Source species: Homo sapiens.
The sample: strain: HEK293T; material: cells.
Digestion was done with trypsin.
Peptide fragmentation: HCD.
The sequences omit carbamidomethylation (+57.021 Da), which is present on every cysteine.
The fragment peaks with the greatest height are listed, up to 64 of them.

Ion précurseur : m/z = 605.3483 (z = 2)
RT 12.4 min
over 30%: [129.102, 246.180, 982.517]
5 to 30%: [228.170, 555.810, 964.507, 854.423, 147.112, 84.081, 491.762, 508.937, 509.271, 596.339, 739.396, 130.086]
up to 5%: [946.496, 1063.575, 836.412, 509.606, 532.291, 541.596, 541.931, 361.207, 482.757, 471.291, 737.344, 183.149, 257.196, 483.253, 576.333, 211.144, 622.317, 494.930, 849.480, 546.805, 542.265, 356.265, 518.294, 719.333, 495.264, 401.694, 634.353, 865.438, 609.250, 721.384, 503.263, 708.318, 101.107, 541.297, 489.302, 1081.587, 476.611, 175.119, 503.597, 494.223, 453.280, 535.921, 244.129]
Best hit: VKKDYSKDVK - 99%
Molecular formula: C54H92N14O17
Error: +4.6 ppm
Backbone bonds with an ion: 9 of 9
Taxon: Homo sapiens
Neutral mass: 1208.682 Da
Annotation: imm. K-NH3 (84.081) | imm. K (101.107) | y1-H2O (129.102) | y1-NH3 (130.086) | y1 (147.112) | b2-NH3 (211.144) | b2 (228.170) | internal KD (244.129) | y2 (246.180) | internal KK (257.196) | b3 (356.265) | y3 (361.207) | b4-H2O (453.280) | b4 (471.291) | b8²⁺ (482.757) | y8-NH3²⁺ (483.253) | y4 (489.302) | y8²⁺ (491.762) | internal KDYS (494.223) | b9²⁺ (532.291) | y9-H2O²⁺ (546.805) | y9²⁺ (555.810) | y5 (576.333) | parent-H2O²⁺ (596.339) | b5 (634.353) | b6 (721.384) | y6 (739.396) | y7-H2O (836.412) | b7 (849.480) | y7 (854.423) | b8-H2O (946.496) | b8 (964.507) | y8 (982.517) | b9 (1063.575)